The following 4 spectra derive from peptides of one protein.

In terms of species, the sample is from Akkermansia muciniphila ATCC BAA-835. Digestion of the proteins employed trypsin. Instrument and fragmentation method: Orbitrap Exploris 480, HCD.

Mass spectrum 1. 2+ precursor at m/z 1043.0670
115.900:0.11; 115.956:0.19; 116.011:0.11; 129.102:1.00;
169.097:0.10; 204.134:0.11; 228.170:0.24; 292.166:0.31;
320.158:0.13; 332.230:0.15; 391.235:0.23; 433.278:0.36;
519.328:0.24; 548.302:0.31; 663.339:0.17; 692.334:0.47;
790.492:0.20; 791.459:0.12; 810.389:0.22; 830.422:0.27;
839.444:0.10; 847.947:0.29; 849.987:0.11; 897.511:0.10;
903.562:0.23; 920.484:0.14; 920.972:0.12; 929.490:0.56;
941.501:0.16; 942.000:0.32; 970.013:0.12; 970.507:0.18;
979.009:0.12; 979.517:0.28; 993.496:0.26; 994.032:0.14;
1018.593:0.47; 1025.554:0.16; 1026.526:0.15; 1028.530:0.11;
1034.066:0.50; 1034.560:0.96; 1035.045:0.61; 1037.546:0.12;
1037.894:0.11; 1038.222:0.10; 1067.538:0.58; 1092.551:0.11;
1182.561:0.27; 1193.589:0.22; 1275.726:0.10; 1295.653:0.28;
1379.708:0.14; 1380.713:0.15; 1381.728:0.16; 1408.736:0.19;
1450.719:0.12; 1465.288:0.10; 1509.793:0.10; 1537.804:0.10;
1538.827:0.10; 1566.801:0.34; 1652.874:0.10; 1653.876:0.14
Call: VKYKGTLLDGTVFDDTKGK
Confidence in the match: very strong
Peak assignments:
y1-H2O: 129.102
y2: 204.134
b2: 228.170
internal-KY: 292.166
y3: 332.230
b3: 391.235
y4: 433.278
b4: 519.328
y5: 548.302
y6: 663.339
b7: 790.492
y7: 810.389
y16-NH3++: 839.444
y16++: 847.947
b8: 903.562
y17-H2O++: 920.484
y17-NH3++: 920.972
y17++: 929.490
b17++: 941.501
b17++ isotope: 942.000
b18++: 970.013
b18++ isotope: 970.507
y9-NH3: 993.496
b9: 1018.593
prec-H2O++: 1034.066
prec-NH3++: 1034.560
y10: 1067.538
y11: 1182.561
b12: 1275.726
y12: 1295.653
y13: 1408.736
y14: 1509.793
b14: 1537.804
y15: 1566.801
b15: 1652.874
b15 isotope: 1653.876

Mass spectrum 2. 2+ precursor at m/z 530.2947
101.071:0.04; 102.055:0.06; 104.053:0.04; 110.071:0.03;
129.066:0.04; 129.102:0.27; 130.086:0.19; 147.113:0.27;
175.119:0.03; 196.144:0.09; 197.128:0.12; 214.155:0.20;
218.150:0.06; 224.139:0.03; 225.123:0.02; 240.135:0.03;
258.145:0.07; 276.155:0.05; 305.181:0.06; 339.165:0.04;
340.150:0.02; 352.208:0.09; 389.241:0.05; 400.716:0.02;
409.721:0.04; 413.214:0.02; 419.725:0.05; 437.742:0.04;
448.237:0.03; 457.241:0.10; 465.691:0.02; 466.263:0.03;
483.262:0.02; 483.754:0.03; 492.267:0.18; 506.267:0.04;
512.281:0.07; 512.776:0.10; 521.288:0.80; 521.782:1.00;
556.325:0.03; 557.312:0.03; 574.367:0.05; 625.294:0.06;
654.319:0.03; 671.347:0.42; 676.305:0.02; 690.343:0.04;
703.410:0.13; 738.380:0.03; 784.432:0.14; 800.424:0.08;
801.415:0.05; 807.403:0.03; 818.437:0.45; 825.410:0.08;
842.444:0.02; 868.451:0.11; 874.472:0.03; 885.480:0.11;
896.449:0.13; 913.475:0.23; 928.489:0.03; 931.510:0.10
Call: QIDERISAK
Confidence in the match: very strong
Peak assignments:
a1: 101.071
imm. E: 102.055
y1-H2O: 129.102
y1-NH3: 130.086
y1: 147.113
a2: 214.155
y2: 218.150
b2-H2O: 224.139
b2-NH3: 225.123
y3: 305.181
b3-H2O: 339.165
b3-NH3: 340.150
y6++: 352.208
y7-H2O++: 400.716
y7++: 409.721
b8-H2O++: 448.237
b8++: 457.241
y8++: 466.263
prec-H2O++: 521.288
prec-NH3++: 521.782
y5: 574.367
b5-NH3: 625.294
y6: 703.410
b6-NH3: 738.380
y7-H2O: 800.424
y7-NH3: 801.415
y7: 818.437
b7-NH3: 825.410
b7: 842.444
a8: 885.480
b8-NH3: 896.449
b8: 913.475

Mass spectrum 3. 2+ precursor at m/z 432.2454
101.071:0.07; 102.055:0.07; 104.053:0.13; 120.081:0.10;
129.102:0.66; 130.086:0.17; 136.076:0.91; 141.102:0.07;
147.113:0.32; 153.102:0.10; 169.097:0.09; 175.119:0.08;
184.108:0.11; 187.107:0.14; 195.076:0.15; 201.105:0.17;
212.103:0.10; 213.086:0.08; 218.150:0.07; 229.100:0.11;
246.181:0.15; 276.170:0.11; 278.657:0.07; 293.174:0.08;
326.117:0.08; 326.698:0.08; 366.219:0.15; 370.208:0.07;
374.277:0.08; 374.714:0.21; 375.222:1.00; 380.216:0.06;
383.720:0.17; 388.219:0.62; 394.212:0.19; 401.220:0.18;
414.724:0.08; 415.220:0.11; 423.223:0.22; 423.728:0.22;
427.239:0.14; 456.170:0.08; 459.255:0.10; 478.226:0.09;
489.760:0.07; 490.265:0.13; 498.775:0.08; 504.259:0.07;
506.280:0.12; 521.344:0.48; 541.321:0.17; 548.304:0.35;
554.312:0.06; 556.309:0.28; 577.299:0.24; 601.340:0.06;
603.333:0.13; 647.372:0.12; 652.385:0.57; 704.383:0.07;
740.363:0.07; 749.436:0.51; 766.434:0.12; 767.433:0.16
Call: NPMFKVK
Confidence in the match: very strong
Peak assignments:
imm. M: 104.053
imm. F: 120.081
y1-H2O: 129.102
y1-NH3: 130.086
y1: 147.113
a2: 184.108
b2-NH3: 195.076
b2: 212.103
y2: 246.181
b3-NH3: 326.117
y5++: 326.698
y3: 374.277
y6++: 375.222
prec-NH3++: 423.728
internal-MFKV: 506.280
y4: 521.344
internal-PMFKV: 603.333
y5: 652.385
y6: 749.436

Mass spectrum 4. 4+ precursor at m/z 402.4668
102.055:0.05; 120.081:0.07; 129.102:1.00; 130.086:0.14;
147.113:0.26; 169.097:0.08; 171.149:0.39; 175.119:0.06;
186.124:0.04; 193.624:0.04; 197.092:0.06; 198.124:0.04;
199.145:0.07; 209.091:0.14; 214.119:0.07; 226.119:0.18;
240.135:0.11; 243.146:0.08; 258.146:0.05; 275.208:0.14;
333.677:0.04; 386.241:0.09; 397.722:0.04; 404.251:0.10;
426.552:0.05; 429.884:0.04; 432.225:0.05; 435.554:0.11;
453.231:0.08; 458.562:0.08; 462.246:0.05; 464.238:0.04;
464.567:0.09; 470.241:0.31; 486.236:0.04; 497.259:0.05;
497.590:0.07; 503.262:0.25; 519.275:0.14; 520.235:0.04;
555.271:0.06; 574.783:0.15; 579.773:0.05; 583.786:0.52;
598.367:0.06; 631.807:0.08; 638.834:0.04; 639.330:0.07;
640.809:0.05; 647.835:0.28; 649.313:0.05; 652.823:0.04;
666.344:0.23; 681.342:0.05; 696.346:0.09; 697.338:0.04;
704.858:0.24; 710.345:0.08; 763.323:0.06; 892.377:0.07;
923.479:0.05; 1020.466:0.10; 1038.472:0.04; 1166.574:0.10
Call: VVNKGGEEKFDEKK
Confidence in the match: very strong
Peak assignments:
imm. E: 102.055
imm. F: 120.081
y1-H2O: 129.102
y1-NH3: 130.086
y1: 147.113
a2: 171.149
internal-KG: 186.124
y3-H2O++: 193.624
b2: 199.145
internal-VN: 214.119
internal-EK-H2O: 240.135
internal-NK: 243.146
internal-EK: 258.146
y2: 275.208
y5++: 333.677
y3-H2O: 386.241
y6++: 397.722
y3: 404.251
y11+++: 432.225
y7++: 462.246
y12+++: 470.241
y13+++: 503.262
y4: 519.275
y9++: 555.271
y10-H2O++: 574.783
y10++: 583.786
y11-H2O++: 638.834
y11-NH3++: 639.330
y11++: 647.835
y5-NH3: 649.313
y5: 666.344
y12-NH3++: 696.346
y12++: 704.858
y7: 923.479
y10: 1166.574

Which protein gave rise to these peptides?
Peptidyl-prolyl cis-trans isomerase (Amuc_1282, B2URM2).

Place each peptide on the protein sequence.
QIDERISAK (109-117), VVNKGGEEKFDEKK (149-162), NPMFKVK (165-171), VKYKGTLLDGTVFDDTKGK (170-188).

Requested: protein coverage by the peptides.
17% of the sequence (47 out of 277 residues).